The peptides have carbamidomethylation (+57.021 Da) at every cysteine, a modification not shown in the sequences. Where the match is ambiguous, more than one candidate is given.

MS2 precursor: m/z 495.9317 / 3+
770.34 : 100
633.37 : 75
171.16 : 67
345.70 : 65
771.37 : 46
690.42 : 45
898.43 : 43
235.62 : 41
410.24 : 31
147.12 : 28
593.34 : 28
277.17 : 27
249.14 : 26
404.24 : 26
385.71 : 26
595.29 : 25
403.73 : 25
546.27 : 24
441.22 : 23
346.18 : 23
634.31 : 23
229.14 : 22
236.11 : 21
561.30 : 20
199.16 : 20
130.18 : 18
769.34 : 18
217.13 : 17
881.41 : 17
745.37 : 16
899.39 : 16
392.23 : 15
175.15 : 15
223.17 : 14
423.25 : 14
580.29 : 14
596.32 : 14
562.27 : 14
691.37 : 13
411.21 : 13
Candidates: {"VVEFLQHSSVNAR": "99%"}
Molecular formula: C65H104N20O20 | Precursor mass error: -0.2 ppm | Matched intensity: 45% | Bond coverage: 7 of 12 | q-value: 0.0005 | From protein: PBS lyase HEAT-like repeat (Tery_0990, Q117F4) | Position in protein: 184-196 | Measured neutral mass: 1484.773 Da
Peak assignments: 171.16 -> a2, 175.15 -> y1, 199.16 -> b2, 229.14 -> y2-NH3, 385.71 -> y7++, 546.27 -> y5, 580.29 -> y10++, 633.37 -> y6, 634.31 -> y6 isotope, 770.34 -> y7, 771.37 -> y7 isotope, 881.41 -> y8-NH3, 898.43 -> y8, 899.39 -> y8 isotope

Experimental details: Organism(s): Trichodesmium erythraeum IMS101. Sample conditions: strain: IMS101. enzyme=trypsin. The data come from Orbitrap Fusion. Expect fragment mass errors of up to 0.5 m/z.